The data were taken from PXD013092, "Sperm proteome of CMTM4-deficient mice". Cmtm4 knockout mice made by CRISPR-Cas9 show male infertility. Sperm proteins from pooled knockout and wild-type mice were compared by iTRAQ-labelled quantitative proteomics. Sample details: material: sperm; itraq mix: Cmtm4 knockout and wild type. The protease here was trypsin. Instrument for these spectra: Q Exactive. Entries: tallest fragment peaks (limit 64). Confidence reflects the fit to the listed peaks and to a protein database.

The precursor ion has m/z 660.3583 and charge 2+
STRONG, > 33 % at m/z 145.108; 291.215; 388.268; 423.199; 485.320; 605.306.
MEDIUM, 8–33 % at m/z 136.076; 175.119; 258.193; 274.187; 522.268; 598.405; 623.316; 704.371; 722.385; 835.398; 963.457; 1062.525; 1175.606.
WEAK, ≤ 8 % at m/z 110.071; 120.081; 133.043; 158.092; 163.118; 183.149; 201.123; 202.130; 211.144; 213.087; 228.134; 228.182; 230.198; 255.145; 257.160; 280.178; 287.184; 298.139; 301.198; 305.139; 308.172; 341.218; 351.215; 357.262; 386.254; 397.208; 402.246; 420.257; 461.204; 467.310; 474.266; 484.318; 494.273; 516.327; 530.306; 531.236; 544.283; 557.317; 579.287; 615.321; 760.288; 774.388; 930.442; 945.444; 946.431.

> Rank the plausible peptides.
[+144.1021]-IVQMTEAEVR
Match probability: 0.99

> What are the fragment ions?
y1 = 175.119, y2 = 274.187, y4 = 474.266, y7 = 835.398, y8 = 963.457, y9 = 1062.525, b1 = 258.193, b2 = 357.262, b3 = 485.320, y1-NH3 = 158.092, y2-NH3 = 257.160, y8-H2O = 945.444, y8-NH3 = 946.431, b3-H2O = 467.310, a1 = 230.198, whole tag = 145.108

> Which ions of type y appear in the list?
y1, y2, y4, y7, y8 and y9.

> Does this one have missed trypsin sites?
It has none.